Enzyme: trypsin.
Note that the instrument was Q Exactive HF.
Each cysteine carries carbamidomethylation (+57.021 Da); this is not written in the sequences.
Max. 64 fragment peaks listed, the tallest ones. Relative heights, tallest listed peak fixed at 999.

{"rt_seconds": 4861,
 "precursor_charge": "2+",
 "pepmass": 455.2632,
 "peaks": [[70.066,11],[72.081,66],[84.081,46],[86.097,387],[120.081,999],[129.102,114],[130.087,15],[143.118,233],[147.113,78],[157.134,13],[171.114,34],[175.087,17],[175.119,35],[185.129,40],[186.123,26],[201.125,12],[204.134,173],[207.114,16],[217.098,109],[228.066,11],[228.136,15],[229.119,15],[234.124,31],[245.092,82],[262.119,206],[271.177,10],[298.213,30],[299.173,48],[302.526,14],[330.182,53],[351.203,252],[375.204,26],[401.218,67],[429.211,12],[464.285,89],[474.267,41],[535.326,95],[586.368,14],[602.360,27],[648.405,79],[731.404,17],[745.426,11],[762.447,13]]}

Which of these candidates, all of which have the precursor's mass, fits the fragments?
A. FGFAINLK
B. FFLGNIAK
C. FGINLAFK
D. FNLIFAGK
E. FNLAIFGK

E.

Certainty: 99%
Fragment assignments: 147.113 y1; 204.134 y2; 351.203 y3; 464.285 y4; 535.326 y5; 648.405 y6; 762.447 y7; 262.119 b2; 375.204 b3; 129.102 y1-18; 130.087 y1-17; 186.123 y2-18; 745.426 y7-17; 245.092 b2-17; 429.211 b4-17; 234.124 a2; 157.134 internal LA-28; 185.129 internal LA; 228.136 internal NL; 298.213 internal LAI; 299.173 internal NLA; 84.081 immonium K-17; 86.097 immonium L/I; 120.081 immonium F